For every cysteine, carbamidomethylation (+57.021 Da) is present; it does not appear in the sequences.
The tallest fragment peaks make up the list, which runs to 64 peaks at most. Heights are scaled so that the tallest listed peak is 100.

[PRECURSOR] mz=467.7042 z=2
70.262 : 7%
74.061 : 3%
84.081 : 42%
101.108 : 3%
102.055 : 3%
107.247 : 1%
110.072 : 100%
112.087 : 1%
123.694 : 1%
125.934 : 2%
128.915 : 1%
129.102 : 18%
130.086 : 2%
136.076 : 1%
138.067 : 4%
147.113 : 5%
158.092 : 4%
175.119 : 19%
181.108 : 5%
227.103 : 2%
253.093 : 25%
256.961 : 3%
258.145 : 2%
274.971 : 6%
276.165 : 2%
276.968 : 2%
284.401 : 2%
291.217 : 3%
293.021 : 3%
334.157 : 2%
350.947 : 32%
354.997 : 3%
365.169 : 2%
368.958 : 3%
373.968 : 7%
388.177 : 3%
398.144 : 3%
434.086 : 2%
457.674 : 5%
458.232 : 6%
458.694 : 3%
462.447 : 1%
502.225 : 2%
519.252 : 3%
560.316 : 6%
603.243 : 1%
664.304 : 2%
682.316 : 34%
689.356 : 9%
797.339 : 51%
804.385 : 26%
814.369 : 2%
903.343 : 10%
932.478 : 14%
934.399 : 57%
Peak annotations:
T immonium	74.06
E immonium	102.06
H immonium	110.07
R-NH3 immonium	112.09
Y immonium	136.08
y1-NH3	158.09
y1	175.12
b2	253.09
b3-H2O	398.14
y4-NH3	502.23
y4	519.25
y5-H2O	664.30
y5	682.32
y6	797.34
precursor	934.40
Hits:
* HDYNTER, probability 98%
Precursor error: -0.2 ppm
Bonds covered: 4 of 6
Taxon: Flavobacterium johnsoniae
Neutral mass: 933.394 Da

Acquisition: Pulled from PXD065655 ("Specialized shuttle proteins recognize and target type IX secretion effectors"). Organism: Flavobacterium johnsoniae. The sample: strain: CJ1827 (streptomycin-resistant derivative of ATCC 17061); material: cell lysate; medium: Casitone Yeast Extract (CYE); extract: anti-GFP co-immunoprecipitation after DSSO cross-linking. Enzymatic digestion was performed using trypsin. Instrument = Q Exactive Plus. Charge deconvolution was applied to those fragments whose charge was readable.